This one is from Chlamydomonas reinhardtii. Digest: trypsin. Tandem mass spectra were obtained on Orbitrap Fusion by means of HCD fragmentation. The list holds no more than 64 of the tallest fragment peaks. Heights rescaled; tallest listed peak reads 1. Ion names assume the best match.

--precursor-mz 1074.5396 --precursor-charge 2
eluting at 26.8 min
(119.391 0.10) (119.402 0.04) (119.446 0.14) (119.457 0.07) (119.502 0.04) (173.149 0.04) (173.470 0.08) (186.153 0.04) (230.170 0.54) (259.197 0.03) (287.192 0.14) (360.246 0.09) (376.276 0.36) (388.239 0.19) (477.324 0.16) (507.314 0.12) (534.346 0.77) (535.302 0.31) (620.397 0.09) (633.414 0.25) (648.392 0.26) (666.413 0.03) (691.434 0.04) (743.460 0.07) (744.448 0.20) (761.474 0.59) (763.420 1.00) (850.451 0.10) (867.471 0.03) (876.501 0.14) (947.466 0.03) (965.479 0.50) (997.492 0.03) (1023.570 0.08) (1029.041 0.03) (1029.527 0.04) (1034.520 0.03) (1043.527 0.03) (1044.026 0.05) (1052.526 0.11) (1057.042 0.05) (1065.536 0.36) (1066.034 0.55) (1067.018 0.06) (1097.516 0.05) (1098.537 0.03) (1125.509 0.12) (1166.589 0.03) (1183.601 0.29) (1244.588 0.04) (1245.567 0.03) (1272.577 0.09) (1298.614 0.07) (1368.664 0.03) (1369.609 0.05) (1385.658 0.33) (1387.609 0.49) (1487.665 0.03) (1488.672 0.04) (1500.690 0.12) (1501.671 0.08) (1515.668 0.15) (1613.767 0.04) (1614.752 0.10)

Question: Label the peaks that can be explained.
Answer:
376.28  y1 +K(tmt)
477.32  y2 +T
534.35  y3 +G
633.41  y4 +V
761.47  y5 +Q
876.50  y6 +D
1023.57  y7 +F
1183.60  y8 +C(cam)
1385.66  y10 +SD
1500.69  y11 +D
1613.77  y12 +L
287.19  b1 +(tmt)-G
388.24  b2 +T
648.39  b4 +FL
763.42  b5 +D
850.45  b6 +S
965.48  b7 +D
1125.51  b8 +C(cam)
1272.58  b9 +F
1387.61  b10 +D
1515.67  b11 +Q
743.46  y5-H2O
744.45  y5-NH3
947.47  b7-H2O
259.20  a1
360.25  a2
507.31  a3
620.40  a4
1097.52  a8
1244.59  a9
1487.67  a11
1065.54  prec-H2O²⁺
1066.03  prec-NH3²⁺
230.17  tag ion
1488.67  a11 13C

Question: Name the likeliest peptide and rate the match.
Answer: (tmt)-GTFLDSDC(cam)FDQVGTK(tmt), very high

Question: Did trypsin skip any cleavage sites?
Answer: No missed cleavages.